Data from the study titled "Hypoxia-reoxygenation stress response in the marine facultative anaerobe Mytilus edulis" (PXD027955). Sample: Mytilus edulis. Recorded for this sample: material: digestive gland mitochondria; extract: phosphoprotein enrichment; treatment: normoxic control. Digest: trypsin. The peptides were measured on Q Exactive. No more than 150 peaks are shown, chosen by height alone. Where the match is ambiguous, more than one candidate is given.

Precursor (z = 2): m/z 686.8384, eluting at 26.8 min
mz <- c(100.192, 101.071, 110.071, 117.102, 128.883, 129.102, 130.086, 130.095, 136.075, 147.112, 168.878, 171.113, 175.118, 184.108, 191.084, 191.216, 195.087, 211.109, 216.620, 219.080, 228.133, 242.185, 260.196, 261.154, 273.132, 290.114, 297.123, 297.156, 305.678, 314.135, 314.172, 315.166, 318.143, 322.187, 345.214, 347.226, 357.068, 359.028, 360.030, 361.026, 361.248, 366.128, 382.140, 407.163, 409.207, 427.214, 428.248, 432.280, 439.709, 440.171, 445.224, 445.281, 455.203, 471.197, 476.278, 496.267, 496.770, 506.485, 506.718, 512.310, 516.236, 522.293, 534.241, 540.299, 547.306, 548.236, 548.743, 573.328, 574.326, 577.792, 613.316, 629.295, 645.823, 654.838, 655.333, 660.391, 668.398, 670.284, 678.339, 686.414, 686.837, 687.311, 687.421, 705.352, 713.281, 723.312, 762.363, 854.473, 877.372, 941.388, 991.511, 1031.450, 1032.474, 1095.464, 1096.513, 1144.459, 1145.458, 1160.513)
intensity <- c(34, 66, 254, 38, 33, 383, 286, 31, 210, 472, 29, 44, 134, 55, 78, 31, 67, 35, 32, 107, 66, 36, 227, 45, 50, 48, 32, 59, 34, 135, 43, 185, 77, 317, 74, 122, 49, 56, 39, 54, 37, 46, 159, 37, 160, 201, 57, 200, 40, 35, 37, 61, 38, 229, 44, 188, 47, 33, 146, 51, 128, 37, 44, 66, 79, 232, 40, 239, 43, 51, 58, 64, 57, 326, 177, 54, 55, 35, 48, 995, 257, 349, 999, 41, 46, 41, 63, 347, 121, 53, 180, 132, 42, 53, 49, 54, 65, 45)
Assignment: M[Oxidation]AYHGHIDATLK
ID confidence: 99%
Modified residues: oxidation on M1
Calculated monoisotopic mass: 1371.6605 Da
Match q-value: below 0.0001
Annotation:
147.112 → y1
260.196 → y2
361.248 → y3
432.280 → y4
547.306 → y5
660.391 → y6
854.473 → y8
496.267 → y9^2+
577.792 → y10^2+
613.316 → y11^2+
219.080 → b2
382.140 → b3
713.281 → b6
941.388 → b8
471.197 → b8^2+
506.718 → b9^2+
129.102 → y1-H2O
130.086 → y1-NH3
242.185 → y2-H2O
322.187 → y6-NH3^2+
318.143 → b3-CH4SO
455.203 → b4-CH4SO
762.363 → b7-CH4SO
1095.464 → b10-H2O
548.236 → b10-H2O^2+
191.084 → a2
654.838 → parent-CH4SO^2+
686.837 → parent^2+
195.087 → internal HG
110.071 → H immonium
136.075 → Y immonium
496.770 → y9^2+ 13C
548.743 → b10-H2O^2+ 13C